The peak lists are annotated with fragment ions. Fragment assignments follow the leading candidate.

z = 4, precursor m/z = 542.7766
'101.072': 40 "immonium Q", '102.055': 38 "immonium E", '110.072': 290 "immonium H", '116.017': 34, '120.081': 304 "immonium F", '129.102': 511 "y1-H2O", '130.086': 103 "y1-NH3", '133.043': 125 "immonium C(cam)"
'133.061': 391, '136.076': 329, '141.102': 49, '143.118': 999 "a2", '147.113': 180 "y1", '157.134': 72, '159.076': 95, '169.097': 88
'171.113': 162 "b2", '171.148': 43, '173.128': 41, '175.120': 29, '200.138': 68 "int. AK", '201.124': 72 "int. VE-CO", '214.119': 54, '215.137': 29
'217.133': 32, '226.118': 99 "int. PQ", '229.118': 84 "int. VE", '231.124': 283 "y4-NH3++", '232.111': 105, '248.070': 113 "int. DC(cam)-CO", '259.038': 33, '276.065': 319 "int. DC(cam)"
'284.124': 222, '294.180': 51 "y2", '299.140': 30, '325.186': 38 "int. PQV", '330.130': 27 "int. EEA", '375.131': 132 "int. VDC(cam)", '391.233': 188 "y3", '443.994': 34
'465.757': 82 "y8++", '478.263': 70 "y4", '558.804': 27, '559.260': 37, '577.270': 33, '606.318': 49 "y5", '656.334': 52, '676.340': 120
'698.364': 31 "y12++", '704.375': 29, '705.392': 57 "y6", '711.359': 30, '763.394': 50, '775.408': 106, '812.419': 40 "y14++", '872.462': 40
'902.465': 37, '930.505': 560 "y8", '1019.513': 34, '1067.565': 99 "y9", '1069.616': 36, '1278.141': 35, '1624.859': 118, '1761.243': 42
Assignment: AVDC(cam)VVEEAKHPQVQSPFK 99%
Mass error: +1.9 ppm
Backbone bonds with an ion: 11 of 18
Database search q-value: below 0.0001
Protein: Tryptophanase (tnaA, A0AAE6M6Z0)

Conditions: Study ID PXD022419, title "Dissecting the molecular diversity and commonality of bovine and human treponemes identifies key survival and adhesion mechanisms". Recorded for this sample: material: cell pellet. Protease used: trypsin. Acquisition instrument: Q Exactive.